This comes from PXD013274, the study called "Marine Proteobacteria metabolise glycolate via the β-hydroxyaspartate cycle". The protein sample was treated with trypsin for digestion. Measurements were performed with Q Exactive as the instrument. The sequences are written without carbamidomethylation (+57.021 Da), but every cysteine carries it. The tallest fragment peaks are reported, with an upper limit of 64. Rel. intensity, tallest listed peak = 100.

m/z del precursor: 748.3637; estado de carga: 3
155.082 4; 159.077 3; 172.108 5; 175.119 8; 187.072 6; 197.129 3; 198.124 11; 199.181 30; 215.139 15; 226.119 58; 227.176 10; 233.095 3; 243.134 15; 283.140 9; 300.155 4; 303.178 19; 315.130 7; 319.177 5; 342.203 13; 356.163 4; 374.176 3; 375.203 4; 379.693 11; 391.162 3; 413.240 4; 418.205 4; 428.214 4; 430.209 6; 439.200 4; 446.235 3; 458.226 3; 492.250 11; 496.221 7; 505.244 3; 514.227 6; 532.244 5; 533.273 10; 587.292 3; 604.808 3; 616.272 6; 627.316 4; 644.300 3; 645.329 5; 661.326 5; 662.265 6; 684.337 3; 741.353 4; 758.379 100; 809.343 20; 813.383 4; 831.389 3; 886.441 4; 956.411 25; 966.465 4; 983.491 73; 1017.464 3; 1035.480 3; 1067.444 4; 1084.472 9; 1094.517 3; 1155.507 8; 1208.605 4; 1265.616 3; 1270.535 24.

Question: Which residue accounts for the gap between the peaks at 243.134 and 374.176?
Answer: The gap equals 131.042 and corresponds to methionine (M), which has a residue mass of 131.040.

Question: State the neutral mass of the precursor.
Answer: 2242.069 Da = 3 × (m/z − 1.00728).

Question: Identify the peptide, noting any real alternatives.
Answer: ELMTGIGEFGPQPQPQSAAER [high]

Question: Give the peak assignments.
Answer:
175.119 y1
375.203 y3
446.235 y4
533.273 y5
661.326 y6
758.379 y7
379.693 y7 2+
886.441 y8
983.491 y9
492.250 y9 2+
1208.605 y11
604.808 y11 2+
1265.616 y12
243.134 b2
374.176 b3
532.244 b5
645.329 b6
831.389 b8
1035.480 b10
644.300 y6-NH3
741.353 y7-NH3
966.465 y9-NH3
1094.517 y10-NH3
356.163 b3-H2O
514.227 b5-H2O
627.316 b6-H2O
684.337 b7-H2O
813.383 b8-H2O
1017.464 b10-H2O
215.139 a2
155.082 internal GP
159.077 internal TG
187.072 internal GE
198.124 internal PQ-CO
226.119 internal PQ
233.095 internal MT
283.140 internal GPQ
300.155 internal IGE
391.162 internal GEFG
430.209 internal FGPQ
Another precursor seems to contribute: LIDAQFFEDDQR (2+), giving b2 227.176, y2 303.178, b3 342.203, b4 413.240, y3 418.205, y6 809.343, y7 956.411, y8 1084.472, y9 1155.507, y10 1270.535